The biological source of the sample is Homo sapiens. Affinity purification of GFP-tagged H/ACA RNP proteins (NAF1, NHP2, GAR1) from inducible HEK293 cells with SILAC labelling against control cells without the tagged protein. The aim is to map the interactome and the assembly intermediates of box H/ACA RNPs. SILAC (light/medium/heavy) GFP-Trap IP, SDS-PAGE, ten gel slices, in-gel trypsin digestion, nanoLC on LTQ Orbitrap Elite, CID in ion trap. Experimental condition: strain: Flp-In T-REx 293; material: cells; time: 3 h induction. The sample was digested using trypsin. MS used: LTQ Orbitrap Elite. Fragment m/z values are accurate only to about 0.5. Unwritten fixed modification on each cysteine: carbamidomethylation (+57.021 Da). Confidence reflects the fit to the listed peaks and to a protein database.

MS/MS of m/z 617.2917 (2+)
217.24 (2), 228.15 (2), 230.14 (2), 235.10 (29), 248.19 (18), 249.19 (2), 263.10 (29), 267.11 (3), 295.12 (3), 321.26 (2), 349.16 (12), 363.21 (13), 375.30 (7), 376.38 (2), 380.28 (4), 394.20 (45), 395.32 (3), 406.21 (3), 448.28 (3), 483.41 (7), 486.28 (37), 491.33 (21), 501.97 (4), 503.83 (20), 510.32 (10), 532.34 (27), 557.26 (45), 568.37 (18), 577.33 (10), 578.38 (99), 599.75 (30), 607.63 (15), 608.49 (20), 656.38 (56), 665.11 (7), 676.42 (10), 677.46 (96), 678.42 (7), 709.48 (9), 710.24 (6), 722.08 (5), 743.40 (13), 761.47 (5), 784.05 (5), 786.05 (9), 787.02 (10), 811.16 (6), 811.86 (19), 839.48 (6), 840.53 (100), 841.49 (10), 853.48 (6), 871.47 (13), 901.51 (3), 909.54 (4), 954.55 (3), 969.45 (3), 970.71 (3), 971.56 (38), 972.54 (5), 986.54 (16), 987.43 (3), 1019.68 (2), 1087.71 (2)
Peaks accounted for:
y2 +PK(+4): 248.19
y3 +D: 363.21
y4 +Q: 491.33
y5 +S: 578.38
y6 +V: 677.46
y7 +Y: 840.53
y8 +M: 971.56
y8^2+: 486.28
b2 +DF: 263.10
b3 +M: 394.20
b4 +Y: 557.26
b5 +V: 656.38
b6 +S: 743.40
b7 +Q: 871.47
b8 +D: 986.54
y8-NH3: 954.55
b7-H2O: 853.48
b8-NH3: 969.45
a2: 235.10
precursor-H2O^2+: 608.49
b3 iso1: 395.32
y6 iso1: 678.42
y7 iso1: 841.49
y8 iso1: 972.54
b8 iso1: 987.43
What it could be:
#1 DFMYVSQDPK(+4), 99%
Mods: a SILAC label on K10
Theoretical neutral mass: 1232.5685 Da
Mass error: +0.3 ppm
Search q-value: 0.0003
From protein: Trifunctional enzyme subunit beta, mitochondrial (HADHB, P55084)
Location: 339-348
Organism: Homo sapiens
Observed mass: 1232.569 Da
Order not shown by the fragments: D1-F2, P9-K10